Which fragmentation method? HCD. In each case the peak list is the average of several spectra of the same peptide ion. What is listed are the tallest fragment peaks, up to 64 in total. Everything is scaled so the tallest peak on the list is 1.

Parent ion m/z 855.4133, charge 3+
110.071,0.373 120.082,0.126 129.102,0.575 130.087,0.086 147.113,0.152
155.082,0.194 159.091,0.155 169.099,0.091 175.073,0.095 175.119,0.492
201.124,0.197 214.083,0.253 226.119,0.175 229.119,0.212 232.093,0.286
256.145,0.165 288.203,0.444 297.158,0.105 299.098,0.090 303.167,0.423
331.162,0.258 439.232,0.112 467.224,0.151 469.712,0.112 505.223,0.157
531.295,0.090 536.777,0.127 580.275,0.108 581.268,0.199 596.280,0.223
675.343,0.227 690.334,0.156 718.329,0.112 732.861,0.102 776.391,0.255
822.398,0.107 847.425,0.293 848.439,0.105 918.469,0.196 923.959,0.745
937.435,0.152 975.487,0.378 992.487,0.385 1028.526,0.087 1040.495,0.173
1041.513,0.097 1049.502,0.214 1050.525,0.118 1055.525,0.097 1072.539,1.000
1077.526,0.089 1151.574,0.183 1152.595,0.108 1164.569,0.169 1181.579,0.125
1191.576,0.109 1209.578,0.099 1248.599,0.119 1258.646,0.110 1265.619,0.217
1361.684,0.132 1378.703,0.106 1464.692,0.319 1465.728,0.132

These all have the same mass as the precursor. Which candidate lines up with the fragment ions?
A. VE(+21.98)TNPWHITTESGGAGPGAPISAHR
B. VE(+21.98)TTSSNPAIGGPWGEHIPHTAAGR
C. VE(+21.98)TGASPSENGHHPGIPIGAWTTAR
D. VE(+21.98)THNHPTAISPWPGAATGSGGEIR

Answer: D (VE(+21.98)THNHPTAISPWPGAATGSGGEIR). Counting the matched b and y ions gives 3 for A, 2 for B, 1 for C and 14 for D.

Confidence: 99%
Fragment annotation: 1072.539 = y12 | 175.119 = y1 | 288.203 = y2 | 975.487 = y11 | 110.071 = immonium H | 847.425 = y9 | 776.391 = y8 | 675.343 = y7 | 596.280 = b11-H2O++ | 229.119 = y4-NH3++ | 918.469 = y10 | 226.119 = int. PGA | 505.223 = b9++ | 159.091 = immonium W | 536.777 = y12++ | 1181.579 = a11 | 469.712 = b8++ | 1258.646 = y13 | 1191.576 = b11-H2O | 822.398 = y24+++ | 848.439 = y9 iso1 | 297.158 = int. PGAA | 1209.578 = b11 | 1055.525 = y12-NH3 | 531.295 = y5